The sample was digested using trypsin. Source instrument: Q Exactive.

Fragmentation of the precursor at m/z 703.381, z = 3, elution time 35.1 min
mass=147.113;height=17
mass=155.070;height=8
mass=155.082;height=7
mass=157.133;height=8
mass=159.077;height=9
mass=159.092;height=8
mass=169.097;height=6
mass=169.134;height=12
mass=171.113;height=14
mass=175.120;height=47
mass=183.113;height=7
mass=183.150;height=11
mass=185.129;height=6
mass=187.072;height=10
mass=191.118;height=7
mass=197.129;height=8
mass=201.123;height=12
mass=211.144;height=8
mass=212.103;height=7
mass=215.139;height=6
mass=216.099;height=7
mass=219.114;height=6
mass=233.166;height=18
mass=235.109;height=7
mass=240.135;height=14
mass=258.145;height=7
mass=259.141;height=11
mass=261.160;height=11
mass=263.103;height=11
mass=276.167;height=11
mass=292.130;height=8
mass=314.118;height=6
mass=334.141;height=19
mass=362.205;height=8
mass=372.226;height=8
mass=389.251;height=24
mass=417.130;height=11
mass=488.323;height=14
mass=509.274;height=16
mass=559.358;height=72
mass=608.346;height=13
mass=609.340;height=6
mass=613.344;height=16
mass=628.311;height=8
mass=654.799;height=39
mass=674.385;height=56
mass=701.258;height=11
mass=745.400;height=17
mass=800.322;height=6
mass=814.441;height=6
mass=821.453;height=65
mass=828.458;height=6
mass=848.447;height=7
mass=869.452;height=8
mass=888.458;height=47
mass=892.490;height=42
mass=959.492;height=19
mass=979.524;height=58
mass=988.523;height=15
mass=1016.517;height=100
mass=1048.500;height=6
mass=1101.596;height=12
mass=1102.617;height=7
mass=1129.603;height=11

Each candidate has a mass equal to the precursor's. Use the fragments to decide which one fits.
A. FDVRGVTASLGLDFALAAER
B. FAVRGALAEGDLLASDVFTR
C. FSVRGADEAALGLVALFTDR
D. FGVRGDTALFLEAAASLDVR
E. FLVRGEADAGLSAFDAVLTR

Selected: E, FLVRGEADAGLSAFDAVLTR. Matched b and y ions stand at 2 for A, 3 for B, 3 for C, 1 for D and 14 for E.

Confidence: 99%
Assignments: 159.077 is internal SA, 171.113 is internal GL, 175.120 is y1, 183.113 is internal LS-H2O, 187.072 is internal GE, 191.118 is internal AF-CO, 197.129 is internal LT-H2O, 201.123 is internal LS, 215.139 is internal LT, 219.114 is internal AF, 233.166 is a2, 235.109 is internal FD-CO, 240.135 is internal GLS-H2O, 258.145 is internal GLS, 259.141 is y2-NH3, 261.160 is b2, 263.103 is internal FD, 276.167 is y2, 334.141 is internal AFD, 372.226 is y3-NH3, 389.251 is y3, 488.323 is y4, 559.358 is y5, 674.385 is y6, 821.453 is y7, 888.458 is b8, 892.490 is y8, 959.492 is b9, 979.524 is y9, 988.523 is a10, 1016.517 is b10, 1129.603 is b11